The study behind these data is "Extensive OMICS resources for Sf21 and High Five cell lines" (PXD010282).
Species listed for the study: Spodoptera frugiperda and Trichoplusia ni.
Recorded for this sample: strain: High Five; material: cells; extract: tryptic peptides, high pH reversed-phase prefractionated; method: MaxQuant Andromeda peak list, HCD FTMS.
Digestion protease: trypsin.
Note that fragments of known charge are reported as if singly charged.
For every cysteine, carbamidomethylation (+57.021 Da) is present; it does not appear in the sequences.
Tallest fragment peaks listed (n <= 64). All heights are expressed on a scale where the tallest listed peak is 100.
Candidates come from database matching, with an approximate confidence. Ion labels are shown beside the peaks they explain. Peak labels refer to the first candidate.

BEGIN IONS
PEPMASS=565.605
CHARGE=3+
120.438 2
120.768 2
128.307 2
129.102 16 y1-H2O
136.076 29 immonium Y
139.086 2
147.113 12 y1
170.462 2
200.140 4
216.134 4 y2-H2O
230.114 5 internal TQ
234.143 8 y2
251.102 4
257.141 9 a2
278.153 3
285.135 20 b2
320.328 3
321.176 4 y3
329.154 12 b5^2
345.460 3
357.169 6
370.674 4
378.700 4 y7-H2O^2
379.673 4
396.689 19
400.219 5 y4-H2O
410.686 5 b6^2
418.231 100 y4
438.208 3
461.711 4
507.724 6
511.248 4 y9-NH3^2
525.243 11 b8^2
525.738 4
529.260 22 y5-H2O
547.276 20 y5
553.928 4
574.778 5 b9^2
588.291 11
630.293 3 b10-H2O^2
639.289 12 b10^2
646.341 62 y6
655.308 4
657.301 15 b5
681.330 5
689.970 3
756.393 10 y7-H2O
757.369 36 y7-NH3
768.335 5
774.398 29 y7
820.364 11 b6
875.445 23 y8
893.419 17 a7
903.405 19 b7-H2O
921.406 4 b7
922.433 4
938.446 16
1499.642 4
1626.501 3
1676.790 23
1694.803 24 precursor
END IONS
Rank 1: HFKEDYTQVEPSSK - 0.99
Elemental formula: C75H111N19O26; Intensity explained: 78%; Backbone bonds with an ion: 10 of 13; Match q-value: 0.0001; Source protein: Tubulin--tyrosine ligase-like protein 12 (LOC113504841, A0A7E5WS43); Protein positions: 228-241